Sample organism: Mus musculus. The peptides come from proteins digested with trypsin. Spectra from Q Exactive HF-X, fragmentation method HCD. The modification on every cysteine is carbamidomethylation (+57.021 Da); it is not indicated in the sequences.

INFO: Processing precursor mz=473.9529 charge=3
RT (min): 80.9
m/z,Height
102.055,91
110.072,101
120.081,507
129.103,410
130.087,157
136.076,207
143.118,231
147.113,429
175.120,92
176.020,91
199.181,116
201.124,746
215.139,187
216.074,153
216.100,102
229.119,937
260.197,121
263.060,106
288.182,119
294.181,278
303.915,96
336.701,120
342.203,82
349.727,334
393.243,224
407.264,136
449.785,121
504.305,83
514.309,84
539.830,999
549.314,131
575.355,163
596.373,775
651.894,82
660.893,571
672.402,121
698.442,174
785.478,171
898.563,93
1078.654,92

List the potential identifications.
VELPLRHPALFK - 99%

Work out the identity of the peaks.
539.830: y9(2+) | 229.119: b2 | 596.373: y10(2+) | 201.124: a2 | 660.893: y11(2+) | 120.081: imm. F | 147.113: y1 | 129.103: y1-18 | 294.181: y2 | 575.355: y5 | 130.087: y1-17 | 407.264: y3 | 288.182: y5(2+) | 110.072: imm. H | 1078.654: y9 | 102.055: imm. E | 504.305: int PLRH | 651.894: y11-18(2+) | 342.203: b3

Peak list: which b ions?
b2 and b3.

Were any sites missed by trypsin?
1: after R6.

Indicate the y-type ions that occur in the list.
y1, y2, y3, y5, y9, y10 and y11.

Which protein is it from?
Transitional endoplasmic reticulum ATPase (Vcp, Q01853), residues 220 to 231.